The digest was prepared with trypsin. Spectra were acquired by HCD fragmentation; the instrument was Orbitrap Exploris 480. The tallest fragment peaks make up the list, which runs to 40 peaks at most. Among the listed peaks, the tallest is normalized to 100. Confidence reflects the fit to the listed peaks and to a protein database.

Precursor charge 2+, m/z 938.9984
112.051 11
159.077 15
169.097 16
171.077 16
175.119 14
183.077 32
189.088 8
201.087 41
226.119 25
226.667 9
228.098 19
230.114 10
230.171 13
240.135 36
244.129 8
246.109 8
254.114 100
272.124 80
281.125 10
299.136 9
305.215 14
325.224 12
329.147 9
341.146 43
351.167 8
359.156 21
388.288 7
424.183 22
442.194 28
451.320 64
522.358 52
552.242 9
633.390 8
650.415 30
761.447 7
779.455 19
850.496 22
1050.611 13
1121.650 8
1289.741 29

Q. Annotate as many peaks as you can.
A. 451.320 is y1+ | 522.358 is y2+ | 650.415 is y3+ | 779.455 is y4+ | 850.496 is y5+ | 1050.611 is y7+ | 1121.650 is y8+ | 1289.741 is y10+ | 201.087 is b2+ | 272.124 is b3+ | 359.156 is b4+ | 633.390 is y3-NH3+ | 761.447 is y4-H2O+ | 183.077 is b2-H2O+ | 254.114 is b3-H2O+ | 341.146 is b4-H2O+ | 442.194 is b5-H2O+ | 244.129 is a3+ | 159.077 is internal-SA | 169.097 is internal-PA | 171.077 is internal-ST-H2O | 189.088 is internal-ST | 226.119 is internal-QP | 228.098 is internal-SAS-H2O | 230.114 is internal-TQ | 240.135 is internal-PAA | 246.109 is internal-SAS | 329.147 is internal-AEQ | 305.215 is intact tag

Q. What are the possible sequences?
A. [Acetyl]-ASASTQPAALSAEQAK[TMTpro], high, 99%

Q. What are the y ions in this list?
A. y1, y2, y3, y4, y5, y7, y8 and y10.

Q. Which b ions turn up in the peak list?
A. b2, b3 and b4.

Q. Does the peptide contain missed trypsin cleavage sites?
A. None present.

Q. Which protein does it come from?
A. Protein C10 (C12orf57, Q99622), residues 2 to 17.